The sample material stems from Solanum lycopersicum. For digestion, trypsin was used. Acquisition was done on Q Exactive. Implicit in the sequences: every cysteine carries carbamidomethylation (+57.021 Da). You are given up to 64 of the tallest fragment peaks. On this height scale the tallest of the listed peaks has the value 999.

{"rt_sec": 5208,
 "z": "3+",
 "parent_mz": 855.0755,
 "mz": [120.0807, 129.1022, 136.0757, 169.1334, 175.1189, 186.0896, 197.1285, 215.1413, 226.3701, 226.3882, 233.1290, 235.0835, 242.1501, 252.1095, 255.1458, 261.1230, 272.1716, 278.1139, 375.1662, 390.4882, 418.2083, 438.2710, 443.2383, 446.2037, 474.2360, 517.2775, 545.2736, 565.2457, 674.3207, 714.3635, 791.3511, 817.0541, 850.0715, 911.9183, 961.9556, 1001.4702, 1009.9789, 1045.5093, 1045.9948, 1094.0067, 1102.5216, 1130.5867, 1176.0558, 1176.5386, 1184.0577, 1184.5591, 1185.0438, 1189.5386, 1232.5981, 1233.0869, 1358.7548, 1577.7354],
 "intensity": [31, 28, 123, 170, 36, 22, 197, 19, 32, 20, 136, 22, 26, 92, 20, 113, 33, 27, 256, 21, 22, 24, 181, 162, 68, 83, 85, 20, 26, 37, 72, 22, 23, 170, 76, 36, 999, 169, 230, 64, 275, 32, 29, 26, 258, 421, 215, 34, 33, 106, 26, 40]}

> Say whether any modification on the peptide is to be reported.
No, there is none to report.

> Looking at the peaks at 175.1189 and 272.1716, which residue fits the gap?
The distance between the peaks is 97.0527, which fits the residue mass of proline (P), 97.0528.

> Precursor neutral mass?
By the relation M = (m/z − 1.00728) × 3, M is 2562.205 Da.

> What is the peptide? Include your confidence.
VPYNAPVIQFSSWMGGDRDGNPR 99%

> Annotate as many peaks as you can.
175.1189 -> y1, 272.1716 -> y2, 443.2383 -> y4, 714.3635 -> y6, 791.3511 -> y14 2+, 911.9183 -> y16 2+, 1009.9789 -> y18 2+, 1045.5093 -> y19 2+, 1102.5216 -> y20 2+, 1184.0577 -> y21 2+, 1232.5981 -> y22 2+, 197.1285 -> b2, 474.2360 -> b4, 545.2736 -> b5, 255.1458 -> y2-NH3, 1001.4702 -> y18-NH3 2+, 1094.0067 -> y20-NH3 2+, 169.1334 -> a2, 517.2775 -> a5, 186.0896 -> internal-NA, 233.1290 -> internal-PY-CO, 242.1501 -> internal-IQ, 261.1230 -> internal-PY, 278.1139 -> internal-YN, 375.1662 -> internal-PYN, 438.2710 -> internal-PVIQ, 446.2037 -> internal-PYNA, 120.0807 -> Imm-F, 136.0757 -> Imm-Y, 1184.5591 -> y21 2+ isotope

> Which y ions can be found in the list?
y1, y2, y4, y6, y14, y16, y18, y19, y20, y21 and y22.

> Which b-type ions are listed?
b2, b4 and b5.

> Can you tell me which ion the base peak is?
What appears at m/z 1009.9789 is y18 2+, namely the last 18 residues (PVIQFSSWMGGDRDGNPR), charge 2+.

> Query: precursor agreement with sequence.
theoretical_mz=855.0764; error=-1.1 ppm.